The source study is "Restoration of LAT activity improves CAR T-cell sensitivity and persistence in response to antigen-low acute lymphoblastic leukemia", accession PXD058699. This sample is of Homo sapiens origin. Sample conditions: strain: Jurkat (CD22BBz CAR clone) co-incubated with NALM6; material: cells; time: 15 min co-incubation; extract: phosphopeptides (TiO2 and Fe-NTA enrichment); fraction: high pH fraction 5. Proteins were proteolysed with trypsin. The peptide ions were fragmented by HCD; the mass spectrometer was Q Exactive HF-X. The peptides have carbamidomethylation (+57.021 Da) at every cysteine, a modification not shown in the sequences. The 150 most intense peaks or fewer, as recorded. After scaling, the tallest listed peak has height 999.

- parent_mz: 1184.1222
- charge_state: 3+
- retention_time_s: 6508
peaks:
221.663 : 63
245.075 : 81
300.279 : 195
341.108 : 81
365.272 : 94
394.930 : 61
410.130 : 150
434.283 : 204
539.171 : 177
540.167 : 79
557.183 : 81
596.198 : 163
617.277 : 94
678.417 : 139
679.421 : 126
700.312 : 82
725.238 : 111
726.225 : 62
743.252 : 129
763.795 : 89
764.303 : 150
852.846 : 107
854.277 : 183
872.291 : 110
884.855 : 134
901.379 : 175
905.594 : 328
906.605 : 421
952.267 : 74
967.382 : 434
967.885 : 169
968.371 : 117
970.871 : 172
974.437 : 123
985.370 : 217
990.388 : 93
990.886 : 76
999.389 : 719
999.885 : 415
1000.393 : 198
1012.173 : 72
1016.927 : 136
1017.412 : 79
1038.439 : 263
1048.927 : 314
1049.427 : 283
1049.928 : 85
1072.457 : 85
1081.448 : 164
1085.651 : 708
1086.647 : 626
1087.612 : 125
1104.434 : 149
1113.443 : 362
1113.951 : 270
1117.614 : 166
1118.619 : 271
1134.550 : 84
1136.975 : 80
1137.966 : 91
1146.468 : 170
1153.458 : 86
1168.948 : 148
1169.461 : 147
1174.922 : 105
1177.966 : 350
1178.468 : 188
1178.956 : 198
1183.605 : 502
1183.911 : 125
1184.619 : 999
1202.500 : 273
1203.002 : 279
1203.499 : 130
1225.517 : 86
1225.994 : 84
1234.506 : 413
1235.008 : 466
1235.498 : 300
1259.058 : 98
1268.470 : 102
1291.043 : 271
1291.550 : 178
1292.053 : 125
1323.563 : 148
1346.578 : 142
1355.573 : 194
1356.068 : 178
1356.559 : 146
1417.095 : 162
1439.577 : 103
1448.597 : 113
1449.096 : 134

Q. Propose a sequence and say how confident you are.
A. EDNS(+79.97)EGEEILEEVGGDLEEEDDHHM(+15.99)EFCR(+6.02) - 0.99

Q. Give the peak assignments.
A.
| m/z | ion |
|---|---|
| 999.39 | y16++ |
| 1235.01 | y20++ iso1 |
| 967.38 | y16-CH4SO++ |
| 999.89 | y16++ iso1 |
| 1234.51 | y20++ |
| 1113.44 | y18++ |
| 1177.97 | y19++ |
| 1048.93 | y17++ |
| 1049.43 | y17++ iso1 |
| 1203.00 | y20-CH4SO++ iso1 |
| 1202.50 | y20-CH4SO++ |
| 1291.04 | y21++ |
| 1113.95 | y18++ iso1 |
| 1038.44 | y7 |
| 985.37 | b9-H3PO4 |
| 1000.39 | y16++ iso2 |
| 1355.57 | y22++ |
| 1178.47 | y19++ iso1 |
| 1356.07 | y22++ iso1 |
| 1291.55 | y21++ iso1 |
| 901.38 | y6 |
| 970.87 | y15++ |
| 967.89 | y16-CH4SO++ iso1 |
| 1081.45 | y18-CH4SO++ |
| 764.30 | y5 |
| 1104.43 | y18-H2O++ |
| 1168.95 | y19-H2O++ |
| 1323.56 | y22-CH4SO++ |
| 1356.56 | y22++ iso2 |
| 1346.58 | y22-H2O++ |
| 1016.93 | y17-CH4SO++ |
| 1449.10 | y24++ iso1 |
| 884.86 | y13++ |
| 1203.50 | y20-CH4SO++ iso2 |
| 743.25 | b7-H3PO4 |
| 1292.05 | y21++ iso2 |
| 974.44 | y7-CH4SO |
| 1448.60 | y24++ |
| 872.29 | b8-H3PO4 |
| 1439.58 | y24-H2O++ |
| 1268.47 | y9 |
| 617.28 | y4 |
| 990.39 | y16-H2O++ |
| 763.80 | y11++ |
| 1153.46 | y8 |
| 1225.52 | y20-H2O++ |
| 1049.93 | y17++ iso2 |
| 1225.99 | y20-NH3++ |
| 700.31 | y5-CH4SO |
| 341.11 | b3-H2O |
| 245.08 | b2 |
| 557.18 | b5-H3PO4 |
| 990.89 | y16-H2O++ iso1 |
| 952.27 | b8-H2O |